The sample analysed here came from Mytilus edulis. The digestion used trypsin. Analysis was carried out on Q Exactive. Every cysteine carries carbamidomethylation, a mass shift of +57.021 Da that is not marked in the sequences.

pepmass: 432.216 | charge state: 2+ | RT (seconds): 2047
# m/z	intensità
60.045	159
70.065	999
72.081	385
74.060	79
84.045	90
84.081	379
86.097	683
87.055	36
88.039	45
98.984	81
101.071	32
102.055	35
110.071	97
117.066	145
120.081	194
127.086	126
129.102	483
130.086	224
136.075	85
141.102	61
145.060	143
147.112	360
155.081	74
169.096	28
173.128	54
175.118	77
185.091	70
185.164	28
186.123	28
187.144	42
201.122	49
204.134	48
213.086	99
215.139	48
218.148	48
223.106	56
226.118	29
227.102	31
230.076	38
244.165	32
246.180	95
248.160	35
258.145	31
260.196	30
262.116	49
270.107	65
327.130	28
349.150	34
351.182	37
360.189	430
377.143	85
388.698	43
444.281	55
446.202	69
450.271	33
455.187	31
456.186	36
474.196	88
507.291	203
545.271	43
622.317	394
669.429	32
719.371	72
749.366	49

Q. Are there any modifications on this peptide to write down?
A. No, nothing to report.

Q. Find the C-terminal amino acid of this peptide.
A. Lysine, symbol K.

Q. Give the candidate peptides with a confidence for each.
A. SGPDGGFVK [99%]

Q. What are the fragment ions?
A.
| m/z | ion |
|---|---|
| 60.045 | a1 |
| 70.065 | immonium P |
| 72.081 | immonium V |
| 84.081 | immonium K-NH3 |
| 88.039 | immonium D |
| 117.066 | a2 |
| 120.081 | immonium F |
| 127.086 | GP-CO internal |
| 129.102 | y1-H2O |
| 130.086 | y1-NH3 |
| 145.060 | b2 |
| 147.112 | y1 |
| 155.081 | GP internal |
| 185.091 | PD-CO internal |
| 213.086 | PD internal |
| 230.076 | DGG internal |
| 246.180 | y2 |
| 262.116 | GGF internal |
| 270.107 | GPD internal |
| 327.130 | GPDG internal |
| 351.182 | y7-H2O++ |
| 360.189 | y7++ |
| 377.143 | DGGF internal |
| 388.698 | y8++ |
| 450.271 | y4 |
| 474.196 | PDGGF internal |
| 507.291 | y5 |
| 622.317 | y6 |
| 719.371 | y7 |

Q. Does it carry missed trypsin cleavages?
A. Missed sites: 0.

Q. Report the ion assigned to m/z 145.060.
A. For m/z 145.060, the assignment is b2: the first 2 residues (SG), charge 1+.

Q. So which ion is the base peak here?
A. Assignment for m/z 70.065: immonium P, i.e. the immonium ion of proline.